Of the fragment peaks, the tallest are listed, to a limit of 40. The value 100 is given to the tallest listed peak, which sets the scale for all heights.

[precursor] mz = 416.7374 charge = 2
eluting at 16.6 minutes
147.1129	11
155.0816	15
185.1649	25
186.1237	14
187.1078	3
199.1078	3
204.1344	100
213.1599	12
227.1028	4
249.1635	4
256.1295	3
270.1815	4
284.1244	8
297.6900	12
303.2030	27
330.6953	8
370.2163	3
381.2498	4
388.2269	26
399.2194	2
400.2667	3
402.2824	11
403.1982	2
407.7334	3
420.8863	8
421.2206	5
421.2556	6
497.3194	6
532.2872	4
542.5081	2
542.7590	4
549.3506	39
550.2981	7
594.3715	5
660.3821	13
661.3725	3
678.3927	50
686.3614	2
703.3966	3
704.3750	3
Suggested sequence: GPEFVRK, secure
Formula: C38H61N11O10 | Calculated monoisotopic mass: 831.4603 Da | Mass error: -0.0 ppm | Bonds covered: 5 of 6
Fragment ions: 147.1129 is y1; 155.0816 is b2; 199.1078 is internal-PE-CO; 227.1028 is internal-PE; 256.1295 is a3; 284.1244 is b3; 330.6953 is y5-H2O++; 388.2269 is y6++; 402.2824 is y3; 407.7334 is parent-H2O++; 532.2872 is internal-EFVR; 549.3506 is y4; 660.3821 is y5-H2O; 661.3725 is y5-NH3; 678.3927 is y5; 686.3614 is b6

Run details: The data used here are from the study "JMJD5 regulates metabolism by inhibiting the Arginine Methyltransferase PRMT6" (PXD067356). The study's record names Homo sapiens and Mus musculus. Protease used: trypsin. Instrument: Orbitrap Fusion Lumos, HCD.